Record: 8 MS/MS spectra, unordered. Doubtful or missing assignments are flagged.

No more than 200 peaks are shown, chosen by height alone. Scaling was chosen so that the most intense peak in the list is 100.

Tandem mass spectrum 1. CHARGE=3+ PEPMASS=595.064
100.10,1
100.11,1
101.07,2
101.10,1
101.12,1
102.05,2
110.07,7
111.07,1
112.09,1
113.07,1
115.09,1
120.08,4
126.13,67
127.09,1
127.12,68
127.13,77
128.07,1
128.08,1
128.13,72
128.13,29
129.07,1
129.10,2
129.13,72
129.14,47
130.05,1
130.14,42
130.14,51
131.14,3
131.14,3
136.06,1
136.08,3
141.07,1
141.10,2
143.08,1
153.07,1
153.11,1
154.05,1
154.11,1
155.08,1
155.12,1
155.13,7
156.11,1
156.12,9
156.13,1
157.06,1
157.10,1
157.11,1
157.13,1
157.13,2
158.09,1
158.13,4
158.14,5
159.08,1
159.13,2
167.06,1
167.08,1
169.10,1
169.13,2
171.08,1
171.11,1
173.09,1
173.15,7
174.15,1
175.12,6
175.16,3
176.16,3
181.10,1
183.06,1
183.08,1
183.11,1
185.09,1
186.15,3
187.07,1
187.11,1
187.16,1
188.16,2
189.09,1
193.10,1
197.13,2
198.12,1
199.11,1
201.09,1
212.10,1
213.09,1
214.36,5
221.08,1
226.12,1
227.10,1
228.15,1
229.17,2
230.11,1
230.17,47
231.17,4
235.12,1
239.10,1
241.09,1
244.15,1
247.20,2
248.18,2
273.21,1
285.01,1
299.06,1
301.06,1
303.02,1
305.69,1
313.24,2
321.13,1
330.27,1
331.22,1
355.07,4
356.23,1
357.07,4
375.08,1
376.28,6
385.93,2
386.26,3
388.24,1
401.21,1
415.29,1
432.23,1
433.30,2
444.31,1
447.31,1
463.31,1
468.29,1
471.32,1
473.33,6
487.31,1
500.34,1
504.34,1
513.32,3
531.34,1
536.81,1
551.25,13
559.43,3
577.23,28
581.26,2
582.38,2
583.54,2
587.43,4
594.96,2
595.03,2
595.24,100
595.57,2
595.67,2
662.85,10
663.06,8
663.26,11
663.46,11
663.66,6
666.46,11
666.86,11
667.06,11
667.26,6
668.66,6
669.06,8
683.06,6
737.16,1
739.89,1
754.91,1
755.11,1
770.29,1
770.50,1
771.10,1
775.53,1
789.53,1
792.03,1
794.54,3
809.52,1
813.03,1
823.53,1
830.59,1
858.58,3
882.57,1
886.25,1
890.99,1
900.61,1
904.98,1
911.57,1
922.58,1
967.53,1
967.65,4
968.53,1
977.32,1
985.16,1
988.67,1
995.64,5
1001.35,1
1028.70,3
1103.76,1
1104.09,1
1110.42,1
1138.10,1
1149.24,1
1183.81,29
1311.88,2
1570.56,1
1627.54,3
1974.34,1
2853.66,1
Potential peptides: no peptide assigned

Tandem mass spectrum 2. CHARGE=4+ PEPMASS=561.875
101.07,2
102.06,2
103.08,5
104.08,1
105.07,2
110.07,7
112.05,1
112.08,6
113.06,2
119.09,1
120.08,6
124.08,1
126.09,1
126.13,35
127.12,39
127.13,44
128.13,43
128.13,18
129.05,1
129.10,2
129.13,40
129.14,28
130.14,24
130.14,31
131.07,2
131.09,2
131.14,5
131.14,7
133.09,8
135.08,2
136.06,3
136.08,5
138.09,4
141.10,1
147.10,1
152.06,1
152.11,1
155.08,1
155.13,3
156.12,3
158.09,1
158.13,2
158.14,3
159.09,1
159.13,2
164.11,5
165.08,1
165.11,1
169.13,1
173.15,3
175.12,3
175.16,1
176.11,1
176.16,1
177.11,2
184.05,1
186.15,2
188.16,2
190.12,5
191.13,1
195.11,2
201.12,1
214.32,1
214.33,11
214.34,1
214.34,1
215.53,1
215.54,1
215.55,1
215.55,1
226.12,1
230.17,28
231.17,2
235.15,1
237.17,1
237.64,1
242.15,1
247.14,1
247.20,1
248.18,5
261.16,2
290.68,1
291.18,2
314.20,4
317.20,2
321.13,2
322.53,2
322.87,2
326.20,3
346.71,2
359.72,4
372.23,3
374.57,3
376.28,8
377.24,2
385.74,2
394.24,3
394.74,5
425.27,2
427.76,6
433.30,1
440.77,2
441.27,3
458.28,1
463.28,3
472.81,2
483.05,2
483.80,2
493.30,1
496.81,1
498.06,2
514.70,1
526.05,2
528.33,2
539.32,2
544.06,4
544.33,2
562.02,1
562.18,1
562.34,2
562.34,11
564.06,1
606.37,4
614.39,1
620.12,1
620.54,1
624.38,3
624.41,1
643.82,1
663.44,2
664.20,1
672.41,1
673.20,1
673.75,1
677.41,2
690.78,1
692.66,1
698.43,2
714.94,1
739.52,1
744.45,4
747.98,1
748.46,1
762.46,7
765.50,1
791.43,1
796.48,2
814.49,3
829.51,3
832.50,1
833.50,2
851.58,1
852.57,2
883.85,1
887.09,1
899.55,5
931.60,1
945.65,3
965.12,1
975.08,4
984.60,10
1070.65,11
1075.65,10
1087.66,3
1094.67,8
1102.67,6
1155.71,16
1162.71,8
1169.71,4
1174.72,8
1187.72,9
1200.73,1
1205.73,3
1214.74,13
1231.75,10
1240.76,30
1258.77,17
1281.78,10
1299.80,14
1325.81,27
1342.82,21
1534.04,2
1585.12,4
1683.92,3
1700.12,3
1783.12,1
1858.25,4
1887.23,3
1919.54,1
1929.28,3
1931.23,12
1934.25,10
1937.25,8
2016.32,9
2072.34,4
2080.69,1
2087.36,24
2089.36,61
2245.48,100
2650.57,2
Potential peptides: no reliable match

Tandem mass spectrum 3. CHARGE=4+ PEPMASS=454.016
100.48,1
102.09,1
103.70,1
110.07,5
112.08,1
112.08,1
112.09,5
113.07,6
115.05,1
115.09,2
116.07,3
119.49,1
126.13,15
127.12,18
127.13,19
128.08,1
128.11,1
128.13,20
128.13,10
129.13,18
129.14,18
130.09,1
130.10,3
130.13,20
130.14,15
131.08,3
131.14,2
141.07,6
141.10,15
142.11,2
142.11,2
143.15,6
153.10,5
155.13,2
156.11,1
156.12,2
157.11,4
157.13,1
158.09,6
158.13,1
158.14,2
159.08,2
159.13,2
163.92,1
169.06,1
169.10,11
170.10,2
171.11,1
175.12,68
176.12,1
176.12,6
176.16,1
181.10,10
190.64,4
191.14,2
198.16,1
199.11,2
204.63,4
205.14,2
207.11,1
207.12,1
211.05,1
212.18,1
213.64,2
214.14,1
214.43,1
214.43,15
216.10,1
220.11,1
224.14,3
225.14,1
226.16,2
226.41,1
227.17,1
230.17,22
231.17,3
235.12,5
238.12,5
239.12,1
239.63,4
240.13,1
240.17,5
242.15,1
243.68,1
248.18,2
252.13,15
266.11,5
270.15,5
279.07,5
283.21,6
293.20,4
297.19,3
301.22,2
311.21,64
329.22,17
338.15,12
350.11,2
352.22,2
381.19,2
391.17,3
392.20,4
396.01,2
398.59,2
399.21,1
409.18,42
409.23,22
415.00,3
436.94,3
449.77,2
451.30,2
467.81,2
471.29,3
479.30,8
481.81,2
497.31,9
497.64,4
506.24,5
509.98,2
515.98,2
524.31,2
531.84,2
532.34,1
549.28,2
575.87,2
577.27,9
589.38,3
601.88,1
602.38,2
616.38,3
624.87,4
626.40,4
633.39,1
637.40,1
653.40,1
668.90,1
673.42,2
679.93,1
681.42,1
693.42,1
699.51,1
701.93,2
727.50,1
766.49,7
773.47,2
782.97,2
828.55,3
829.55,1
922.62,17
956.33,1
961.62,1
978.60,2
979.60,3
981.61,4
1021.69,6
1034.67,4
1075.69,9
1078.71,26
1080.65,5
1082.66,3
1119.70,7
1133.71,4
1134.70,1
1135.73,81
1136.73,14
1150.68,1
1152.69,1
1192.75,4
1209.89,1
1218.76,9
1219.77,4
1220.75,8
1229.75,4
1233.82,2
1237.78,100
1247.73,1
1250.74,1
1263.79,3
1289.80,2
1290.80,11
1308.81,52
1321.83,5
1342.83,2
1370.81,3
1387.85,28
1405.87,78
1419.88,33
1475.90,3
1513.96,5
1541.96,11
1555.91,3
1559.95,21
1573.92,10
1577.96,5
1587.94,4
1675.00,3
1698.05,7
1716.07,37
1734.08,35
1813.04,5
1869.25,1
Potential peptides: unidentified

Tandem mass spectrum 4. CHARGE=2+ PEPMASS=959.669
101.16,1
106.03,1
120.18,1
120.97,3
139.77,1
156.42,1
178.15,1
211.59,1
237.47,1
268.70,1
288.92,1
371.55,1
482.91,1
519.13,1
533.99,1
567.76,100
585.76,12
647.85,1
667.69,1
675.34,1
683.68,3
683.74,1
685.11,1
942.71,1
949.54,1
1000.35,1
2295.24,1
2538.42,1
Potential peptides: unidentified

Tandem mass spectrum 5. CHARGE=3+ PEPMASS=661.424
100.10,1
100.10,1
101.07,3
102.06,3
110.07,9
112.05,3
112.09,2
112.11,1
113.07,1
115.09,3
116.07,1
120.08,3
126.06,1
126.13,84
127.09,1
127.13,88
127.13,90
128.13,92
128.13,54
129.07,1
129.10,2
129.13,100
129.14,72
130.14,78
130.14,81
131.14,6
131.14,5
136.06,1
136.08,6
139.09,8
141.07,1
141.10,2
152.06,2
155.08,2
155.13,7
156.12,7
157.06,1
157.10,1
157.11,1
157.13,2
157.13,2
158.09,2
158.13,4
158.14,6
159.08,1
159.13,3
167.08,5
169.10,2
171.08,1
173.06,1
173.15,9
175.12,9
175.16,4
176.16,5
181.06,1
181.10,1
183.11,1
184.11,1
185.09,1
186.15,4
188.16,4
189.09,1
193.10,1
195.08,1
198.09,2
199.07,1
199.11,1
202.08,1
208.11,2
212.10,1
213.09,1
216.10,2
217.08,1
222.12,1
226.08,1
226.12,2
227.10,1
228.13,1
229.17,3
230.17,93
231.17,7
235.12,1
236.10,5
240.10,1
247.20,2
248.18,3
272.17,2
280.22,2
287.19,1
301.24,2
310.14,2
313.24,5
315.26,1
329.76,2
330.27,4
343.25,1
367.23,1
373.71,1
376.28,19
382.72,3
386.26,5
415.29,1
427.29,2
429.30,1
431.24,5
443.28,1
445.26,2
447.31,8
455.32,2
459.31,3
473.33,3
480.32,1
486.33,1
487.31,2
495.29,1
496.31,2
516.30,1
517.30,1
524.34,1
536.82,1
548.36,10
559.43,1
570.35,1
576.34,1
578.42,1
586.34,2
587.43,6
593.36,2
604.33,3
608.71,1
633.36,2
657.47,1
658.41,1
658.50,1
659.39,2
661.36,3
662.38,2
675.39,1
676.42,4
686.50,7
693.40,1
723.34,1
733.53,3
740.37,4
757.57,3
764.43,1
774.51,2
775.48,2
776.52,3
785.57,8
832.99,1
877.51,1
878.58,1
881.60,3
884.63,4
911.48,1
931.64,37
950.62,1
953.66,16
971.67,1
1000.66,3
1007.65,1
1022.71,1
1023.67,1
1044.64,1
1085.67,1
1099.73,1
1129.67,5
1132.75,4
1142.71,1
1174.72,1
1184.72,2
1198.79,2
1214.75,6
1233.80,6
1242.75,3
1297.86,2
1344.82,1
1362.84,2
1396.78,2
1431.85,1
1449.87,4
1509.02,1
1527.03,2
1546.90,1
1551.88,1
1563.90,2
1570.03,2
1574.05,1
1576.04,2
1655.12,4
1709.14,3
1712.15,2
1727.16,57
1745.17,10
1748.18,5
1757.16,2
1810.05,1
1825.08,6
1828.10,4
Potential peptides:
1. [+229.1629]-K[+229.1629]VVVS[+79.9663]PTK[+229.1629]K[+229.1629] 95%
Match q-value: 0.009
Ions assigned:
- reporter ion, 126.13
- reporter ion, 127.13
- reporter ion, 127.13
- reporter ion, 128.13
- reporter ion, 128.13
- reporter ion, 129.13
- reporter ion, 129.14
- reporter ion, 130.14
- reporter ion, 130.14
- reporter ion, 131.14
- reporter ion, 131.14
- tag ion, 230.17
- tag ion isotope, 231.17
- y1, 376.28
- a1, 559.43
- b1, 587.43
- a2, 658.50
- b2, 686.50
- y2, 733.53
- a3, 757.57
- b3, 785.57
- b4, 884.63
- y4, 931.64
- b5-H3PO4, 953.66
- y5-H3PO4, 1000.66
- y6-H3PO4, 1099.73
- y7-H3PO4, 1198.79
- y8-H3PO4, 1297.86
- b8-H3PO4, 1509.02

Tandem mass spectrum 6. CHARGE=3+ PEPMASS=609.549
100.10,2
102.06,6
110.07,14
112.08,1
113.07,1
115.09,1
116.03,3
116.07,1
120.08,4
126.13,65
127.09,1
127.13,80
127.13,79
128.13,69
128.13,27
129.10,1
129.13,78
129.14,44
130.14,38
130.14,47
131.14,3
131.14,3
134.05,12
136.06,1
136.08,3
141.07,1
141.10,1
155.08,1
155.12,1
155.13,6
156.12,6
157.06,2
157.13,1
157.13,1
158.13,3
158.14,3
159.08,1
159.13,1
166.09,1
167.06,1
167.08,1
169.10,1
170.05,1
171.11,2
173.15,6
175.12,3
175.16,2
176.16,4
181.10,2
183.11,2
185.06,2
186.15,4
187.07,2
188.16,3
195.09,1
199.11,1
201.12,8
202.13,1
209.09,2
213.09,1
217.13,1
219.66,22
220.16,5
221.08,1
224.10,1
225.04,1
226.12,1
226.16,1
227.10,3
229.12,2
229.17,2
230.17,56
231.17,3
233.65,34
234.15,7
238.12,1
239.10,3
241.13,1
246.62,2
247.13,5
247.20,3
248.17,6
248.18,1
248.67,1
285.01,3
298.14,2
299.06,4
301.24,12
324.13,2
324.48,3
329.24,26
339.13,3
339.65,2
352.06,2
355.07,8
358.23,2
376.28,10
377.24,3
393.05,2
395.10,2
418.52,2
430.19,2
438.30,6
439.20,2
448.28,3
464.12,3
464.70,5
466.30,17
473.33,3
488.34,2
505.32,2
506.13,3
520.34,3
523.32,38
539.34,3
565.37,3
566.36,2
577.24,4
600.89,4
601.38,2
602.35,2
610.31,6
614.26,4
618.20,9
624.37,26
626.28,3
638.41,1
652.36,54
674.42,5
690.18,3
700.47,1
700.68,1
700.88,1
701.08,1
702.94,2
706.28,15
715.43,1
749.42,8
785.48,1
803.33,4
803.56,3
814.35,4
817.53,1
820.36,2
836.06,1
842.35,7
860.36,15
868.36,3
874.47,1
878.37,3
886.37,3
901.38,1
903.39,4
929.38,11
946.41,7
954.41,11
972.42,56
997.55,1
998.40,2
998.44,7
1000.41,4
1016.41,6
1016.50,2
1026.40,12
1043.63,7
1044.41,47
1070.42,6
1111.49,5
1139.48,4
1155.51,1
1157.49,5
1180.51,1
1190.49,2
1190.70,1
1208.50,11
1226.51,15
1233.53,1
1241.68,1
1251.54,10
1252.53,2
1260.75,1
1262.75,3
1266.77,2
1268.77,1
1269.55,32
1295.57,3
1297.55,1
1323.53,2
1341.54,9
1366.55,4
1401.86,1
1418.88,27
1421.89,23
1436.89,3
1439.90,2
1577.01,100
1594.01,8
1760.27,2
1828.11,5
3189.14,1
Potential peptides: no confident match

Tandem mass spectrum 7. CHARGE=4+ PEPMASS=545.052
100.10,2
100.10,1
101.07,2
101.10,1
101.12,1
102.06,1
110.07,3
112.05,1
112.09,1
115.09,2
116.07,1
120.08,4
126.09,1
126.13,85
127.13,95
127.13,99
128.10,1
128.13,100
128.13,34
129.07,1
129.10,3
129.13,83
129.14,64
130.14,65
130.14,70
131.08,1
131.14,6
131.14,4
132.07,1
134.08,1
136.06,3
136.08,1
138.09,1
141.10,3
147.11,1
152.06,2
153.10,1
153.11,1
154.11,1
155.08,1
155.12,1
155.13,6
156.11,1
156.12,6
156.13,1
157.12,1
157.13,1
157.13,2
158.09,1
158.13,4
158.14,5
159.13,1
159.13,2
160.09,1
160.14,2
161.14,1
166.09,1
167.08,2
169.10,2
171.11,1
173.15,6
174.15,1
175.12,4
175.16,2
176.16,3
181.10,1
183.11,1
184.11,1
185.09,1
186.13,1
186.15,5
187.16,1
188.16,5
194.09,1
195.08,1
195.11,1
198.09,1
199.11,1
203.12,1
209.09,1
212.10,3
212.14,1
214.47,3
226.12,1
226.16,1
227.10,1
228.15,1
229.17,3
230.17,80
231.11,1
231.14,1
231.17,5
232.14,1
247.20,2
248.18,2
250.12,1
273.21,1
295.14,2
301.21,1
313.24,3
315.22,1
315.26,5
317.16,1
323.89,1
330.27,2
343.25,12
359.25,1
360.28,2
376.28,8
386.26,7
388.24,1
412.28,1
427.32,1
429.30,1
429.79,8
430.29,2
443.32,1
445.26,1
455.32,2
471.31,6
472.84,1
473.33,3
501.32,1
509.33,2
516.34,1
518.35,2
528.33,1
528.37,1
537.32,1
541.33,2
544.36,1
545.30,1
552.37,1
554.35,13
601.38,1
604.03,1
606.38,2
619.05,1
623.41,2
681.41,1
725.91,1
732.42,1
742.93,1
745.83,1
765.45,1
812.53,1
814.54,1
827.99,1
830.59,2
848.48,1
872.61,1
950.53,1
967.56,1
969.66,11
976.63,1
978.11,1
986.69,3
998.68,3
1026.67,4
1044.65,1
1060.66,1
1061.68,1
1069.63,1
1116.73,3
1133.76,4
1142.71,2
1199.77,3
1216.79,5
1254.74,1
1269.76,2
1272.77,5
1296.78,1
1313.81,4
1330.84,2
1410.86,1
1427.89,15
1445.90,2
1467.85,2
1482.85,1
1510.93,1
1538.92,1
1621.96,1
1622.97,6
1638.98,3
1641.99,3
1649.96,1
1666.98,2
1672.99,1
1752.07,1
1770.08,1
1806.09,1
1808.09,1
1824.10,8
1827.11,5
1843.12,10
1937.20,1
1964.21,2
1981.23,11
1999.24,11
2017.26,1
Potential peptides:
1. [+229.1629]-LQT[+79.9663]PNT[+79.9663]FPK[+229.1629]RK[+229.1629] 98%
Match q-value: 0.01
Ions assigned:
- imm Q, 101.07
- imm R-NH3, 112.09
- imm F, 120.08
- reporter ion, 126.13
- reporter ion, 127.13
- reporter ion, 127.13
- reporter ion, 128.13
- reporter ion, 128.13
- reporter ion, 129.13
- reporter ion, 129.14
- reporter ion, 130.14
- reporter ion, 130.14
- reporter ion, 131.14
- reporter ion, 131.14
- tag ion, 230.17
- tag ion isotope, 231.17
- a1, 315.26
- b1, 343.25
- y1-NH3, 359.25
- y1, 376.28
- a2, 443.32
- b2, 471.31
- b3-H3PO4, 554.35
- b5-H3PO4, 765.45
- y3-NH3, 872.61
- y4-NH3, 969.66
- y4, 986.69
- y5-NH3, 1116.73
- y5, 1133.76
- y6-H3PO4, 1216.79
- y7-H3PO4, 1330.84
- y8-H3PO4, 1427.89

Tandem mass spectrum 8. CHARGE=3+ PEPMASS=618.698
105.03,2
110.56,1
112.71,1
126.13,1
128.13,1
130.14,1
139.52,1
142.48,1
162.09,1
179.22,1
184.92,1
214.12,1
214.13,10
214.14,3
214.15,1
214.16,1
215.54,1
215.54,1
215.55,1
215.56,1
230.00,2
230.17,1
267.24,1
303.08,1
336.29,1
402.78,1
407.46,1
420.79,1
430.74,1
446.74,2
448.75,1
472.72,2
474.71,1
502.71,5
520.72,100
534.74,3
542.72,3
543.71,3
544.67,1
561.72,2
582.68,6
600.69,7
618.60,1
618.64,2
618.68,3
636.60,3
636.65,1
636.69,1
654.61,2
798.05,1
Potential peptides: no peptide assigned

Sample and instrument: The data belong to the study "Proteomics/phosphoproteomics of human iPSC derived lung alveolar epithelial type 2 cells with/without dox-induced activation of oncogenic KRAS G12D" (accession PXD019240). The sample was obtained from Homo sapiens. Peptides were generated by digestion with trypsin. Data acquired on Q Exactive HF-X. The peak lists were processed by MaxQuant, which moves fragments of known charge to their 1+ m/z.